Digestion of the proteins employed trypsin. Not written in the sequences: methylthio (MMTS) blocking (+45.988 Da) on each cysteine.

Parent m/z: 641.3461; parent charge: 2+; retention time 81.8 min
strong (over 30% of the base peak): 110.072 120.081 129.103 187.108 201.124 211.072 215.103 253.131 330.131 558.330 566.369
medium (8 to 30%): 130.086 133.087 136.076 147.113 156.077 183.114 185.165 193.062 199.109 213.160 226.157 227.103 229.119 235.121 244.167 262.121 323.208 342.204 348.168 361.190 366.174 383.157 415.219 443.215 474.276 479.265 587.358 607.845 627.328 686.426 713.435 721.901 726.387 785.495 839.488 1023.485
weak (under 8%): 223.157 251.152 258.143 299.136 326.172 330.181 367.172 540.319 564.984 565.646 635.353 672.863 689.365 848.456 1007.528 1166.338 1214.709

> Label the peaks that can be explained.
- y1, 156.08
- y2, 253.13
- y5, 627.33
- y7, 839.49
- b2, 215.10
- b3, 330.13
- b4, 443.22
- y2-H2O, 235.12
- a2, 187.11
- a4, 415.22
- internal DII, 342.20
- internal VFN, 361.19
- internal IVFN, 474.28
- imm H, 110.07
- imm F, 120.08

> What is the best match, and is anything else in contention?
{"DVDIIVFNIPH": "very strong, 99%"}

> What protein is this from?
Glycerol-3-phosphate dehydrogenase [NAD(+)] 1 (GPD1, Q00055), residues 117 to 127.

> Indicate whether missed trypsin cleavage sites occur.
No missed cleavages.

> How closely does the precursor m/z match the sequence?
Since the calculated m/z is 641.3455, the error works out to +0.9 ppm.

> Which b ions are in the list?
b2, b3 and b4.